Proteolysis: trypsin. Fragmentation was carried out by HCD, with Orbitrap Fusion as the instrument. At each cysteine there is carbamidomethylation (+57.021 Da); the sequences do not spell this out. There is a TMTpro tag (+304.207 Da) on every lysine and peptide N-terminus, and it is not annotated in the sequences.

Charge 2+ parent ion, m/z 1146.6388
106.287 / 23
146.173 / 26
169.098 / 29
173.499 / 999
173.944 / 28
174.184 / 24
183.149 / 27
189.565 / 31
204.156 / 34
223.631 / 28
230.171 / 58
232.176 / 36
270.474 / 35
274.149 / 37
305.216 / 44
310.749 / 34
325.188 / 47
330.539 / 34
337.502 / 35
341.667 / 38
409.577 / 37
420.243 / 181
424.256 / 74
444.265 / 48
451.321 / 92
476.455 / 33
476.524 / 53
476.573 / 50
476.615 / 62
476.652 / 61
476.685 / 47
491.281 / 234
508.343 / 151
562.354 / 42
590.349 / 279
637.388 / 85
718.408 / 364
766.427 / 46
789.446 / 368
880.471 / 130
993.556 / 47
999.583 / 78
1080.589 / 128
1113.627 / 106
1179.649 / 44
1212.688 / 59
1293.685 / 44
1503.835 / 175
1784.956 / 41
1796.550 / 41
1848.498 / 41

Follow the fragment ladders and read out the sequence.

Given a precursor m/z of 1146.6388 and a charge of 2+, the neutral mass equals 2291.263 Da.

With water plus a proton (19.018) as the starting point, the y ladder from the C-terminus reads:
y1 451.321: +432.303 = K(+304.21)
y2 508.343: +57.022 = G
y3 637.388: +129.045 = E
y4 766.427: +129.039 = E
y5 880.471: +114.044 = N
y6 993.556: +113.085 = L/I
y7 1080.589: +87.033 = S
y8 1179.649: +99.060 = V
y ion 1503.835: +324.186 = a stretch of undetermined residues
Intact peptide (MH+) less the final y ion: 788.44 = a stretch of undetermined residues

Series: b; read from: N-terminus; start: a proton (1.007):
b1 420.243: +419.236 = D with the terminal +304.21
b2 491.281: +71.038 = A
b3 590.349: +99.068 = V
b4 718.408: +128.059 = Q
b5 789.446: +71.038 = A
b7 999.583: +210.137 = possibly L/I + P (order not shown)
b8 1113.627: +114.044 = N
b9 1212.688: +99.061 = V

Putting the steps together: DAVQA<gap 210.137>NVSLNEEGK. This is not a full sequence. I and L are not distinguished.

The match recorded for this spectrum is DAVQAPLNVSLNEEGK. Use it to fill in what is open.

210.137: PL, 210.137 by calculation
Total: 2291.262 Da calculated, 2291.263 Da from the precursor.

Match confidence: 99%
Explained peaks: y1 = 451.321 | y2 = 508.343 | y3 = 637.388 | y4 = 766.427 | y5 = 880.471 | y6 = 993.556 | y7 = 1080.589 | y8 = 1179.649 | y11 = 1503.835 | b1 = 420.243 | b2 = 491.281 | b3 = 590.349 | b4 = 718.408 | b5 = 789.446 | b7 = 999.583 | b8 = 1113.627 | b9 = 1212.688 | b14 = 1784.956 | a3 = 562.354 | internal AP = 169.098 | internal PLN = 325.188 | internal PLNV = 424.256 | cleaved tag = 305.216